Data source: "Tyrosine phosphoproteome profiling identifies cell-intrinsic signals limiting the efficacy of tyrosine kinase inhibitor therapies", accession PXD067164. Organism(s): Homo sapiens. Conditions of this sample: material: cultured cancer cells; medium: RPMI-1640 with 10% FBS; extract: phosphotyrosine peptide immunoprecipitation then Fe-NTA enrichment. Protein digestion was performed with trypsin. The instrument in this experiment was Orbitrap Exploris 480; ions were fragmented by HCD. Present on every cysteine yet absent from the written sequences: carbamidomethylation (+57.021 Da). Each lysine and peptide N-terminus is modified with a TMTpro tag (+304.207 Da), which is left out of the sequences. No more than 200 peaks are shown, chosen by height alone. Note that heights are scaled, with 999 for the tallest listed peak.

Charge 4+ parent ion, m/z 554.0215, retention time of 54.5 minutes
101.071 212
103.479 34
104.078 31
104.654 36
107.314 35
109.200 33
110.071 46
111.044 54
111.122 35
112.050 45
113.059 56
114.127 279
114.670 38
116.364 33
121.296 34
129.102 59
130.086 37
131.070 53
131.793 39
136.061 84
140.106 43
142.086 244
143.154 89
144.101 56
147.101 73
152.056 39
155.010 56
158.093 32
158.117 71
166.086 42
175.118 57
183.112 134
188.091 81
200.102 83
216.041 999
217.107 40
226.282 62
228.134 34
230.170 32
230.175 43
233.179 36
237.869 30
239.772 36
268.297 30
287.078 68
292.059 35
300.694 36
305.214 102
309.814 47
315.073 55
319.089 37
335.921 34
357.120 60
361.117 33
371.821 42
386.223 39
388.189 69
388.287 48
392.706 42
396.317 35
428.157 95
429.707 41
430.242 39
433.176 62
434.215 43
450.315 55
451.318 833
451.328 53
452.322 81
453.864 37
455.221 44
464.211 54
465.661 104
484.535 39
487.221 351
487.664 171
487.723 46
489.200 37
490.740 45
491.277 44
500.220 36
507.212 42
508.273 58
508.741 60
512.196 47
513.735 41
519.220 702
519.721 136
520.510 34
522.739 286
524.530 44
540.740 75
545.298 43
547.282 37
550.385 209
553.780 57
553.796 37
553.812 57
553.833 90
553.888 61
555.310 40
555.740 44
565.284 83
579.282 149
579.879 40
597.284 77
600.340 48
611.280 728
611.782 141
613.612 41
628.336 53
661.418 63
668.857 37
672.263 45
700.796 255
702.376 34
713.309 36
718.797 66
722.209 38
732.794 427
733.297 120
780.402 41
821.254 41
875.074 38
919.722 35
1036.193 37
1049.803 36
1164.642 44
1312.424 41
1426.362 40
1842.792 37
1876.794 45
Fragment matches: 451.318 (y1); 550.385 (y2); 491.277 (b2); 628.336 (b3); 388.189 (b4++); 519.220 (b6++); 611.280 (b8++); 732.794 (b9++); 661.418 (y3-NH3); 600.340 (a3); 428.157 (internal ALY[Phospho]); 101.071 (Imm-Q); 110.071 (Imm-H); 216.041 (Imm-Y(ph)); 305.214 (intact tag); 452.322 (y1 isotope); 519.721 (b6++ isotope); 611.782 (b8++ isotope); 733.297 (b9++ isotope)
Candidates: {"EGHM[Oxidation]M[Oxidation]DALY[Phospho]AQVK": "99%"}
Backbone bonds with an ion: 8 of 12; Taxon: Homo sapiens; Observed mass: 2212.057 Da; Stretches of unproven order: E1-G2, M5-D6, A7-L8, A10-Q11